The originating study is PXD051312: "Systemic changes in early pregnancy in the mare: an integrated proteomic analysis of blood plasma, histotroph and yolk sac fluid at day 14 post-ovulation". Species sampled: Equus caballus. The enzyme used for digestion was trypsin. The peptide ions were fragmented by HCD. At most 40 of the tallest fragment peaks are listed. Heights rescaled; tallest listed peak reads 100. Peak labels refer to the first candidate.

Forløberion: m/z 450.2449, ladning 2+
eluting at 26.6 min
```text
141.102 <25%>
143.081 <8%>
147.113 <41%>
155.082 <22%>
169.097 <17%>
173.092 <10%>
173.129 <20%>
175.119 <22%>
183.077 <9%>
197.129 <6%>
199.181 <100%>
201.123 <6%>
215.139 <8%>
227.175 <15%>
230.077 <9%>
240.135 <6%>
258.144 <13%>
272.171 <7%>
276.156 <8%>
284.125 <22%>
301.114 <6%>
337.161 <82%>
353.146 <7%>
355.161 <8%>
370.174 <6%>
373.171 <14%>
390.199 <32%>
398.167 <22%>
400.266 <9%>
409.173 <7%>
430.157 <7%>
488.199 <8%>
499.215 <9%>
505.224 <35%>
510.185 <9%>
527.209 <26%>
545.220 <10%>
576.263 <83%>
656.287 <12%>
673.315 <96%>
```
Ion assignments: 147.113 [y1 +K], 276.156 [y2 +E], 390.199 [y3 +N], 505.224 [y4 +D], 576.263 [y5 +A], 673.315 [y6 +P], 337.161 [y6^2], 227.175 [b2 +LL], 258.144 [y2-18], 373.171 [y3-17], 488.199 [y4-17], 656.287 [y6-17], 199.181 [a2], 141.102 [internal PA-28], 169.097 [internal PA], 230.077 [internal DN], 284.125 [internal PAD], 301.114 [internal ADN], 398.167 [internal PADN], 430.157 [internal ADNE], 527.209 [internal PADNE]
Sequence: LLPADNEK
Match probability: 99%
Elemental formula: C39H66N10O14
Monoisotopic mass: 898.4760 Da
Error: -0.8 ppm
Share of listed intensity explained: 78%
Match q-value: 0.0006